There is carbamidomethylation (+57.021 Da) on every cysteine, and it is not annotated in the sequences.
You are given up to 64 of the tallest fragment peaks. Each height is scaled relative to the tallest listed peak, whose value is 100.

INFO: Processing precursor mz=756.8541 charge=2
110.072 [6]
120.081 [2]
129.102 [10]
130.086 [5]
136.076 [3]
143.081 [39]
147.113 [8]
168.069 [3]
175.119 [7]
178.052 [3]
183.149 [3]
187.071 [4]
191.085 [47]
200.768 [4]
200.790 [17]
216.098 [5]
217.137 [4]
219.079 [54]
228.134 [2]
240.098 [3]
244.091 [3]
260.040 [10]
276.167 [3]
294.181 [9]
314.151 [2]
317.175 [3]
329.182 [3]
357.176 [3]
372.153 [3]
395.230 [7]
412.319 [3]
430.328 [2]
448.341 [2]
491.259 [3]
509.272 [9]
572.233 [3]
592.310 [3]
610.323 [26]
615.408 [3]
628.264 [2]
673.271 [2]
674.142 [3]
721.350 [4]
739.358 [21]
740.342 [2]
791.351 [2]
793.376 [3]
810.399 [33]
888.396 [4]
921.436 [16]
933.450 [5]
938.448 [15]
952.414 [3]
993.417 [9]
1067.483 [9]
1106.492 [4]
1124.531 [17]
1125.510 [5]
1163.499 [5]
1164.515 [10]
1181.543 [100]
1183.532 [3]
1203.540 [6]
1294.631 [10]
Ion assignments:
- immonium F, 120.081
- y1-H2O, 129.102
- y1-NH3, 130.086
- y1, 147.113
- GE internal, 187.071
- a2, 191.085
- TN internal, 216.098
- b2, 219.079
- IGG internal, 228.134
- GGE internal, 244.091
- y2, 294.181
- b3-H2O, 314.151
- IGGE internal, 357.176
- GGEQ internal, 372.153
- y3, 395.230
- y4-H2O, 491.259
- y4, 509.272
- y5-H2O, 592.310
- y5, 610.323
- y6-H2O, 721.350
- y6, 739.358
- y7-NH3, 793.376
- y7, 810.399
- y8-NH3, 921.436
- y8, 938.448
- y10, 1124.531
- y11-NH3, 1164.515
- y11, 1181.543
- y12, 1294.631
Top candidate: SMIGGEQAETNTFK, 0.99
PTMs: none | Molecular formula: C63H101N17O24S | Cleavages seen: 11 of 13 | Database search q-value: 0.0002 | Precursor neutral mass: 1511.694 Da | Stretches of unproven order: S1-M2, G5-E6

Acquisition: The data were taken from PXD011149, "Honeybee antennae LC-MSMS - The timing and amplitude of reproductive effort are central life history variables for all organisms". The sample derives from Apis mellifera. Peptides were produced with trypsin as the protease. MS instrument: Q Exactive.